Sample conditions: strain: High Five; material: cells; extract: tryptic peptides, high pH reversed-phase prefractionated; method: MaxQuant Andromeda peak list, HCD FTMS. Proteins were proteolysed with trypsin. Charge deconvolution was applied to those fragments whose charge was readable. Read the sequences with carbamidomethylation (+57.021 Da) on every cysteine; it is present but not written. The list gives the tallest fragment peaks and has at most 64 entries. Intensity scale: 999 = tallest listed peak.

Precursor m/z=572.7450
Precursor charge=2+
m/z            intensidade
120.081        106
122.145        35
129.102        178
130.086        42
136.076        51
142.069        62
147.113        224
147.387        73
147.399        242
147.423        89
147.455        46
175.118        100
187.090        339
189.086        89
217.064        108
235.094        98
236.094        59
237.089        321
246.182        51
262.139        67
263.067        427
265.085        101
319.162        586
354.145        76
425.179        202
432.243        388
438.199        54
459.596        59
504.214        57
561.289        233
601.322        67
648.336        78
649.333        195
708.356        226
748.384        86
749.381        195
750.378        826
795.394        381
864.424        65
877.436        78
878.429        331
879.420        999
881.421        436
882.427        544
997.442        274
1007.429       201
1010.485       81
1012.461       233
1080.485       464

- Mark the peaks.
  imm. F = 120.08, y1-H2O = 129.10, y1-NH3 = 130.09, y1 = 147.11, y2 = 262.14, b2 = 263.07, y3 = 319.16, y4 = 432.24, y5 = 561.29, y6 = 708.36, y7 = 795.39, y8-H2O = 864.42, y8 = 882.43, y9 = 997.44

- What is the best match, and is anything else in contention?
  M[Oxidation]DSSFEIGDK
Match confidence: 0.99
Competing matches: n/a

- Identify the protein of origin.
  Chromodomain-helicase-DNA-binding protein 1 (LOC126911471, A0A2H1VTI9, Spodoptera frugiperda), residues 1278 to 1287 (other genes whose proteins hold it: 1).

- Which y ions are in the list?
  y1, y2, y3, y4, y5, y6, y7, y8 and y9.